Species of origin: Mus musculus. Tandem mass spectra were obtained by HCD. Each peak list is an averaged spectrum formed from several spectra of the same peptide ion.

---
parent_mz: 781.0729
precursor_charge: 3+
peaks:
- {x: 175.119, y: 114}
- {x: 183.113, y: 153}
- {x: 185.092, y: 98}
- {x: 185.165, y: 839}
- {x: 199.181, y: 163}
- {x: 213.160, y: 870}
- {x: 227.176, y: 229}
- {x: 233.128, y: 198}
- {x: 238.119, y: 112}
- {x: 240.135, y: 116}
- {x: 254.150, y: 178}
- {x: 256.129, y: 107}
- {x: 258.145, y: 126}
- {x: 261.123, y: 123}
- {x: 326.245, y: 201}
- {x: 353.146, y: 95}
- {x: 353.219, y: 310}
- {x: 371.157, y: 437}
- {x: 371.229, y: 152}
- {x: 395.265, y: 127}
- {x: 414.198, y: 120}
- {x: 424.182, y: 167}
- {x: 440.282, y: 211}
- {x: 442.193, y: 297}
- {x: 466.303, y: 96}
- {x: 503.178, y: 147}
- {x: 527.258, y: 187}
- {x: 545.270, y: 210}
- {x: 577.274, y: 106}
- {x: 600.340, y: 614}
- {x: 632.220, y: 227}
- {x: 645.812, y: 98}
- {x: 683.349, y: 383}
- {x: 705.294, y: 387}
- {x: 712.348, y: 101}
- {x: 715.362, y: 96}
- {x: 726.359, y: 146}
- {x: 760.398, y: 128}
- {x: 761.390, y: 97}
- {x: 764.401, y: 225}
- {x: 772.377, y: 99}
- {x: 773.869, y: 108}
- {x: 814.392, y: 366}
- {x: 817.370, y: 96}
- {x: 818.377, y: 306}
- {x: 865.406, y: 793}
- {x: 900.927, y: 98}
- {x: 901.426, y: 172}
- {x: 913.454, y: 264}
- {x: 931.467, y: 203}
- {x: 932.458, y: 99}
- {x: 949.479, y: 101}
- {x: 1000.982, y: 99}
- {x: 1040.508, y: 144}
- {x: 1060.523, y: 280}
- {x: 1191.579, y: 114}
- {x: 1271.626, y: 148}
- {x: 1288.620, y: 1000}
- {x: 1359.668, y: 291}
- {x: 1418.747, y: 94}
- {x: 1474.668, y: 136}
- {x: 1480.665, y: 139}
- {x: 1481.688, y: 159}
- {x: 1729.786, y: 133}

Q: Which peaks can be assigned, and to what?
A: 238.12 (internal SAP-H2O); 256.13 (internal SAP); 258.15 (y(2)-H2O); 326.25 (internal VII); 371.16 (internal PSAD); 442.19 (internal PSADA); 527.26 (y(4)); 683.35 (y(6)); 814.39 (y(7)); 865.41 (y(16)^2+); 900.93 (y(17)^2+); 901.43 (y(17)^2+ isotope); 913.45 (y(8)); 1000.98 (y(19)^2+); 1060.52 (y(9)); 1191.58 (y(10)); 1288.62 (y(11)); 1359.67 (y(12)); 1474.67 (y(13)); 1729.79 (y(16))

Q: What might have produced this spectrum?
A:
* KVIISAPSADAPMFVMGVNHEK - 99%

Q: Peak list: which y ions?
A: y4, y6, y7, y8, y9, y10, y11, y12, y13, y16, y17 and y19.

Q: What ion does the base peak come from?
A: mz=1288.620; ion=y(11); description=the last 11 residues (PMFVMGVNHEK), charge 1+

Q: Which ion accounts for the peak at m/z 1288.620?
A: m/z 1288.620 = y(11); the last 11 residues (PMFVMGVNHEK), charge 1+.